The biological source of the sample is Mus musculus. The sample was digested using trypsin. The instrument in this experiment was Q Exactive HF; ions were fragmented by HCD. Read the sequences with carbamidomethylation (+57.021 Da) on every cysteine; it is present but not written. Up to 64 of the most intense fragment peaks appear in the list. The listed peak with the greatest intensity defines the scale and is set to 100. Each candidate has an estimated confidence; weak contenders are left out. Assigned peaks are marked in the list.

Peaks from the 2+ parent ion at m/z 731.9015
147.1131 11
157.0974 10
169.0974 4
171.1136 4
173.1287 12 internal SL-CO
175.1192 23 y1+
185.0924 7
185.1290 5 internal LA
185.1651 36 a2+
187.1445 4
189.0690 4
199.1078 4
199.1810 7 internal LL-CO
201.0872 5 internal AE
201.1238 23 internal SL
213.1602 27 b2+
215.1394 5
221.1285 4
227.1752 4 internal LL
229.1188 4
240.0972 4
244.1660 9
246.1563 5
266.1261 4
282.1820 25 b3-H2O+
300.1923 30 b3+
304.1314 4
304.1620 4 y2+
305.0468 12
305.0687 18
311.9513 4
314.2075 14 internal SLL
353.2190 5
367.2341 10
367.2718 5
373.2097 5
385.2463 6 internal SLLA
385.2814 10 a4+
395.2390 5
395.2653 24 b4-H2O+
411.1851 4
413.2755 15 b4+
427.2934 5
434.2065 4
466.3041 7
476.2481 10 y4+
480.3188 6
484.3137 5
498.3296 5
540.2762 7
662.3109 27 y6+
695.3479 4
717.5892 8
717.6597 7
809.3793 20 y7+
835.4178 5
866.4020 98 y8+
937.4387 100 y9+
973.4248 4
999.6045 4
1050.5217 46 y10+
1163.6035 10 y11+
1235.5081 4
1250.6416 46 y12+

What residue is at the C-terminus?
R, arginine.

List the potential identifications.
IVSLLAGFGETAER
Confidence: 0.99